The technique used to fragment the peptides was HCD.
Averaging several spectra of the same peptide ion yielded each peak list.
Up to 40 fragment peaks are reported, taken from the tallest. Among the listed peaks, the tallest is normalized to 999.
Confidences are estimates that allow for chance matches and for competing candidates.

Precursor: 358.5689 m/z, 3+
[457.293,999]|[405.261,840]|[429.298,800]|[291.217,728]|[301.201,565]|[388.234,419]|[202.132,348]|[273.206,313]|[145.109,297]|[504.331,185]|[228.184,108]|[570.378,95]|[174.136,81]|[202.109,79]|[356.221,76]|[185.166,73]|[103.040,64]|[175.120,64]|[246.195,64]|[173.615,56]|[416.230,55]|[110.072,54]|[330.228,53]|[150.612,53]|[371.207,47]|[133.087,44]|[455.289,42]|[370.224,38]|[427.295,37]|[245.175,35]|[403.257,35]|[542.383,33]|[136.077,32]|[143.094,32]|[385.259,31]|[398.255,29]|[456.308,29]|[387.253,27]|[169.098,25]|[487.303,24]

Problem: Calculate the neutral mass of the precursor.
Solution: With 1.00728 as the proton mass, (m/z − 1.00728) × 3 = 1072.685 Da.

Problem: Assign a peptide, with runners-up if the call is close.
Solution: (itraq4)-GVGVLVNK(itraq4)
Estimated probability: 99%

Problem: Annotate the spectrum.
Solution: 457.29 -> b4 | 405.26 -> y2 | 429.30 -> a4 | 291.22 -> y1 | 301.20 -> b2 | 388.23 -> y2-NH3 | 202.13 -> b1 | 273.21 -> a2 | 145.11 -> intact tag | 504.33 -> y3 | 570.38 -> b5 | 174.14 -> a1 | 330.23 -> a3 | 542.38 -> a5 | 387.25 -> y6^2+ | 487.30 -> y3-NH3